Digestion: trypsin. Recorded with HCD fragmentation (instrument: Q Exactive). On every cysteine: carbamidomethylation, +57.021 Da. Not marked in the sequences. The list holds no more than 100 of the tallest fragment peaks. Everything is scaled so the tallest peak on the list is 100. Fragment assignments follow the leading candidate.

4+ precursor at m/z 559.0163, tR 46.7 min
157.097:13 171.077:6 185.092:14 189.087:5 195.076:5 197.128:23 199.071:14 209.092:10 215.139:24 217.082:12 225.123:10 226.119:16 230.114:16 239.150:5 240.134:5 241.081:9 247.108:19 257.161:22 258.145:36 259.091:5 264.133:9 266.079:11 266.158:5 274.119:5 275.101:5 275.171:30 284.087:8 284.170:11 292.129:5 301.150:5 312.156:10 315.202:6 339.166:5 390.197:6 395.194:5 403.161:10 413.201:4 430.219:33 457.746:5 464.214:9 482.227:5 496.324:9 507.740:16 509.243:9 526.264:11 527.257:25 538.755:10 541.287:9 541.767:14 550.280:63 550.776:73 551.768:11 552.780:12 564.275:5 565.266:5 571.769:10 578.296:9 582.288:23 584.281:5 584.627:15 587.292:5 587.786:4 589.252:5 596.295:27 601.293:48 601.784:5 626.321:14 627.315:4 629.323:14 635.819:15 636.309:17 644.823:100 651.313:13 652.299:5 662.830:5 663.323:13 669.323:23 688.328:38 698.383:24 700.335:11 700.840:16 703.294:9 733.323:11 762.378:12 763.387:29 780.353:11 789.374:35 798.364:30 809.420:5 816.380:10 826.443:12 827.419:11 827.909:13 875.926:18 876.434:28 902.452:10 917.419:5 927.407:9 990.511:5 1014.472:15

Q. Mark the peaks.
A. 275.171 -> y2 +QK, 390.197 -> y3 +D, 527.257 -> y4 +H, 264.133 -> y4 2+, 626.321 -> y5 +V, 763.387 -> y6 +H, 990.511 -> y8 +NI, 552.780 -> y9 2+ +N, 596.295 -> y10 2+ +S, 644.823 -> y11 2+ +P, 430.219 -> y11 3+, 816.380 -> b7, 257.161 -> y2-H2O, 258.145 -> y2-NH3, 509.243 -> y4-H2O, 587.292 -> y10-H2O 2+, 587.786 -> y10-NH3 2+, 635.819 -> y11-H2O 2+, 636.309 -> y11-NH3 2+, 700.335 -> y12-H2O 2+, 700.840 -> y12-NH3 2+, 225.123 -> b2-H2O, 339.166 -> b3-H2O, 582.288 -> b5-H2O, 669.323 -> b6-H2O, 798.364 -> b7-H2O, 927.407 -> b8-H2O, 464.214 -> b8-H2O 2+, 215.139 -> a2, 526.264 -> internal-PSNNI, 663.323 -> internal-PSNNIH

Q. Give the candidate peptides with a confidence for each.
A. ELNKDSEEPSNNIHVHDQK [0.99]

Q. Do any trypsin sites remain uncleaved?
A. Uncut after K4; total 1.

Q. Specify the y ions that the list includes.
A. y2, y3, y4, y5, y6, y8, y9, y10 and y11.